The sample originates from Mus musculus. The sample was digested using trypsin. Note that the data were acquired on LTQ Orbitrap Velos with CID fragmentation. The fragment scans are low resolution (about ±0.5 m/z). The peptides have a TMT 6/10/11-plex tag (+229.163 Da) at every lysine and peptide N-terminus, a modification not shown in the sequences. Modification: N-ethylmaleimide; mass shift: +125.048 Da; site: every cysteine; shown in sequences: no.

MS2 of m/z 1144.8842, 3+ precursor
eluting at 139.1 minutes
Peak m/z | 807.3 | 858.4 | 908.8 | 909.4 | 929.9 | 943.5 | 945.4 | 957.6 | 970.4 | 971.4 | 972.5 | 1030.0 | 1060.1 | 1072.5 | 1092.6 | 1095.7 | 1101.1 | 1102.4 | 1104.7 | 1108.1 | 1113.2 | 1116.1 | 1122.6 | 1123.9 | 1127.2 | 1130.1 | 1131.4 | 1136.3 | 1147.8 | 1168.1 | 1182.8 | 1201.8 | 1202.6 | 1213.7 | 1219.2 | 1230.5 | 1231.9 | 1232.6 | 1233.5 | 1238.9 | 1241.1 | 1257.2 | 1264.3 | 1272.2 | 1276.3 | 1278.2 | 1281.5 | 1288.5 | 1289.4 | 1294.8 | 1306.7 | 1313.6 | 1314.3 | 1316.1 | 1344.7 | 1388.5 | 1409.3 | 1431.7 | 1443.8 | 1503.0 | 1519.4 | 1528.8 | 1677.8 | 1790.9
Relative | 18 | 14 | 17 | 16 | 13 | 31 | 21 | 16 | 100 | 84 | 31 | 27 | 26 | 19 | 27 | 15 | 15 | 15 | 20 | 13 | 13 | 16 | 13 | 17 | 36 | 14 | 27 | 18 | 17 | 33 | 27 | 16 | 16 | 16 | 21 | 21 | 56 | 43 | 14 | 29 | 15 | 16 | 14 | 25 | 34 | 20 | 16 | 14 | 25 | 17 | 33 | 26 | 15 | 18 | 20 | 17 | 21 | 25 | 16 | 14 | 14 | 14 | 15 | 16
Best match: ALEDAQ[+0.9840]IPYSAVEQACVGYVYGDSTSGQR
Est. probability: 0.45
Runners-up: ALEDAQIPYSAVEQ[+0.9840]ACVGYVYGDSTSGQR 0.10; something unlisted 0.45
The fragments leave the site open.
Fragment matches (top candidate):
mz,ion
807.3,y(8)
970.4,y(9)
1232.6,y(11)
1289.4,y(12)
1231.9,y(22)^2
1288.5,y(23)^2
858.4,b(6)
1072.5,b(17)^2
1101.1,b(18)^2
1182.8,b(19)^2
1313.6,b(21)^2
1213.7,b(9)-18
908.8,y(16)^2 or b(15)^2
1388.5,y(13) or y(25)^2
1233.5,y(11) iso1